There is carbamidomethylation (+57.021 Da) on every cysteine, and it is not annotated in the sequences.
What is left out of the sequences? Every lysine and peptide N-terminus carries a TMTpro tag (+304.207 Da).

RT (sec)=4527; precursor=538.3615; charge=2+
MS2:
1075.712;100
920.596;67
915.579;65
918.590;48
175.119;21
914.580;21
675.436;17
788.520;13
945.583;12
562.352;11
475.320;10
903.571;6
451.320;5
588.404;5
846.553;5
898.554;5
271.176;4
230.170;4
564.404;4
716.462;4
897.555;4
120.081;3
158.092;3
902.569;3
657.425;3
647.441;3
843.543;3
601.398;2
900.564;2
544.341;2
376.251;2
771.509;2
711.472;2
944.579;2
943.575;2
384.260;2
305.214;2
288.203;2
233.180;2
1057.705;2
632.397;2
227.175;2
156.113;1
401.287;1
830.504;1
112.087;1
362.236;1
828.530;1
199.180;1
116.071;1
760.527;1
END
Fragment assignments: imm R-NH3 = 112.09, y_1-NH3 = 158.09, y_1 = 175.12, y_2-NH3 = 271.18, y_2 = 288.20, tag ion = 305.21, b_1 = 362.24, y_3-NH3 = 384.26, y_3 = 401.29, b_2 = 475.32, b_3-H2O = 544.34, b_3 = 562.35, y_5 = 601.40, a_4 = 647.44, b_4-H2O = 657.43, b_4 = 675.44, a_5 = 760.53, b_5 = 788.52, p = 1075.71
Top hit: GLSILLR - about even, 40%; or GISIILR - about even, 40%; or AVSLLLR - less likely, 15%

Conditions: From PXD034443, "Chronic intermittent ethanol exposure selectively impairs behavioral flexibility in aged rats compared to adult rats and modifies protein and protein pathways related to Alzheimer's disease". This one is from Rattus norvegicus. The sample: material: hippocampus; time: young adult (8 weeks old at start); tmt mix: ethanol gavage and water gavage rats; fraction: 21. Peptides were generated by digestion with trypsin. Mass spectrometer used: Q Exactive HF.